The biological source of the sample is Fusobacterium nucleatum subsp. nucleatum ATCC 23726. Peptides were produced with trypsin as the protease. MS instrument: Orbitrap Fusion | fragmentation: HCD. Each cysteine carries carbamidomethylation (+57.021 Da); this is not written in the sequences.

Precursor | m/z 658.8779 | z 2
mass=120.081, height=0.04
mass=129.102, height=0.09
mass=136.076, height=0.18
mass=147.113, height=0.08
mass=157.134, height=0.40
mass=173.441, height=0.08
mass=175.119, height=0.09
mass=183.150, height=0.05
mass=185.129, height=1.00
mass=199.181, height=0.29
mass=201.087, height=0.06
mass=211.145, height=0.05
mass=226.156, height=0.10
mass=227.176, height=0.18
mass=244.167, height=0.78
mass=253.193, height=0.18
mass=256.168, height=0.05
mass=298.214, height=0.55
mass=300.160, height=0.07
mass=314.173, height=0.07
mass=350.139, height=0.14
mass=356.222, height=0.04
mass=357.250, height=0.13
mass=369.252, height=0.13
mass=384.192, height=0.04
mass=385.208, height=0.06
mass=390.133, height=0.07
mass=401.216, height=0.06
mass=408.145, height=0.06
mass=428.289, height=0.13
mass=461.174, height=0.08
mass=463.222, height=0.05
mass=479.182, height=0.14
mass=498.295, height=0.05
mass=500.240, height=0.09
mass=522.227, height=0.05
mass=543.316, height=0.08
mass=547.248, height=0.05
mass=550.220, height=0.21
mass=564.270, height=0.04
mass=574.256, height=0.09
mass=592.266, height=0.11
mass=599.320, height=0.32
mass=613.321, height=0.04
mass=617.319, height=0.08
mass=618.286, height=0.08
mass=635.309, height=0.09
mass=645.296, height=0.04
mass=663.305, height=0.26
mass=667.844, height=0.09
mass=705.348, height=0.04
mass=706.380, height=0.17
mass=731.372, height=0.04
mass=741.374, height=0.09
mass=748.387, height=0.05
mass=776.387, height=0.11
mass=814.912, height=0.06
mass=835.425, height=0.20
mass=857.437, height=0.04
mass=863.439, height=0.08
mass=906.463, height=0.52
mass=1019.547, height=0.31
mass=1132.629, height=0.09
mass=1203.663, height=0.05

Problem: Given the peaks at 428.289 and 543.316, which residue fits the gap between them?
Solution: They sit 115.027 apart, and that matches aspartate (D) (residue mass 115.027).

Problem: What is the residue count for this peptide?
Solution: Length: 12 residues.

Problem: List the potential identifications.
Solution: IAILAEYDALPK (confidence 99%)

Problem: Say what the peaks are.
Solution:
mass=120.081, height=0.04 unknown
mass=129.102, height=0.09 y1-H2O
mass=136.076, height=0.18 imm(Y)
mass=147.113, height=0.08 y1
mass=157.134, height=0.40 a2
mass=173.441, height=0.08 unknown
mass=175.119, height=0.09 unknown
mass=183.150, height=0.05 LP-CO internal
mass=185.129, height=1.00 b2
mass=199.181, height=0.29 IL-CO internal
mass=201.087, height=0.06 AE internal
mass=211.145, height=0.05 LP internal
mass=226.156, height=0.10 y2-H2O
mass=227.176, height=0.18 IL internal
mass=244.167, height=0.78 y2
mass=253.193, height=0.18 unknown
mass=256.168, height=0.05 unknown
mass=298.214, height=0.55 b3
mass=300.160, height=0.07 unknown
mass=314.173, height=0.07 LAE internal
mass=350.139, height=0.14 YDA internal
mass=356.222, height=0.04 unknown
mass=357.250, height=0.13 y3
mass=369.252, height=0.13 AILA internal
mass=384.192, height=0.04 unknown
mass=385.208, height=0.06 unknown
mass=390.133, height=0.07 EYD-H2O internal
mass=401.216, height=0.06 unknown
mass=408.145, height=0.06 EYD internal
mass=428.289, height=0.13 y4
mass=461.174, height=0.08 unknown
mass=463.222, height=0.05 YDAL internal
mass=479.182, height=0.14 AEYD internal
mass=498.295, height=0.05 unknown
mass=500.240, height=0.09 unknown
mass=522.227, height=0.05 unknown
mass=543.316, height=0.08 y5
mass=547.248, height=0.05 unknown
mass=550.220, height=0.21 unknown
mass=564.270, height=0.04 unknown
mass=574.256, height=0.09 unknown
mass=592.266, height=0.11 unknown
mass=599.320, height=0.32 unknown
mass=613.321, height=0.04 unknown
mass=617.319, height=0.08 unknown
mass=618.286, height=0.08 unknown
mass=635.309, height=0.09 unknown
mass=645.296, height=0.04 unknown
mass=663.305, height=0.26 unknown
mass=667.844, height=0.09 unknown
mass=705.348, height=0.04 unknown
mass=706.380, height=0.17 y6
mass=731.372, height=0.04 unknown
mass=741.374, height=0.09 unknown
mass=748.387, height=0.05 unknown
mass=776.387, height=0.11 unknown
mass=814.912, height=0.06 unknown
mass=835.425, height=0.20 y7
mass=857.437, height=0.04 unknown
mass=863.439, height=0.08 unknown
mass=906.463, height=0.52 y8
mass=1019.547, height=0.31 y9
mass=1132.629, height=0.09 y10
mass=1203.663, height=0.05 y11

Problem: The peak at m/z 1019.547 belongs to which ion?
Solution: mz=1019.547; ion=y9; description=the last 9 residues (LAEYDALPK), charge 1+

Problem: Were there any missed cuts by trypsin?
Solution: No missed sites.

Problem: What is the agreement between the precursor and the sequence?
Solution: The m/z should be 658.8767 in theory, so the error is +1.9 ppm.